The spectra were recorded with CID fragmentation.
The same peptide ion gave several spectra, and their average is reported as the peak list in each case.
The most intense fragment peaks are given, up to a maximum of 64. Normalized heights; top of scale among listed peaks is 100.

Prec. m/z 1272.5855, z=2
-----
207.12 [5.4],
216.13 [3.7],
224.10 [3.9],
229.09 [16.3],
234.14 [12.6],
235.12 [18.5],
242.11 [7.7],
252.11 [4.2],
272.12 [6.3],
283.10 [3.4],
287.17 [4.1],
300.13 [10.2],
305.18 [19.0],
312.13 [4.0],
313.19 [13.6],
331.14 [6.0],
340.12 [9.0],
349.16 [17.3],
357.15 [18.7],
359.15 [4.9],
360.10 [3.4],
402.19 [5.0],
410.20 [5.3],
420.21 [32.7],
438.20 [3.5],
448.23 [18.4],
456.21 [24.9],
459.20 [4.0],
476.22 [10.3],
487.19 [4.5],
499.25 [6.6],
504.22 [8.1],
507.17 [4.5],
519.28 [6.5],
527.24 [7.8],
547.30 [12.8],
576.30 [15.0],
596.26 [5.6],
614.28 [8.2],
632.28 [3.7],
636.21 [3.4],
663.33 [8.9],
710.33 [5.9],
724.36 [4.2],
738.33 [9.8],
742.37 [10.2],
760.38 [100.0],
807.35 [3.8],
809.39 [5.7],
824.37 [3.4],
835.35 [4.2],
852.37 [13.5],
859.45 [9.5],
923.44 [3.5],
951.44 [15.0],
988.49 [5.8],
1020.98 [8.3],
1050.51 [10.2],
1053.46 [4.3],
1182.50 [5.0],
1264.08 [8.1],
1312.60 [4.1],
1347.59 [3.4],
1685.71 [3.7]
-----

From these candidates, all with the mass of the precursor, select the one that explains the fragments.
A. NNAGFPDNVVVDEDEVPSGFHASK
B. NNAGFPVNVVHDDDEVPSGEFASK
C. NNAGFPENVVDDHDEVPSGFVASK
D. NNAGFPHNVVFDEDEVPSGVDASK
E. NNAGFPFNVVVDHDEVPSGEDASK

D (NNAGFPHNVVFDEDEVPSGVDASK).

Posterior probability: 99%
Interpreted peaks:
y2	234.14
y3	305.18
y4	420.21
y5	519.28
y6	576.30
y7	663.33
y8	760.38
y9	859.45
y10	988.49
y13	1347.59
y19(2+)	1020.98
b2	229.09
b3	300.13
b4	357.15
b5	504.22
b7	738.33
b8	852.37
b9	951.44
b10	1050.51
b12	1312.60
b15	1685.71
y2-18	216.13
y3-18	287.17
y4-18	402.19
y8-18	742.37
b3-17	283.10
b4-17	340.12
b5-17	487.19
b8-17	835.35
a5	476.22
a7	710.33
a8	824.37
a9	923.44
internal-PH-28	207.12
internal-PSG-18	224.10
internal-PH	235.12
internal-PSG	242.11
internal-HN	252.11
internal-GVD	272.12
internal-NVV	313.19
internal-PHN	349.16
internal-SGVD	359.15
internal-DED	360.10
internal-PHNV	448.23
internal-PSGVD	456.21
internal-FDED	507.17
internal-PSGVDA	527.24
internal-PHNVV	547.30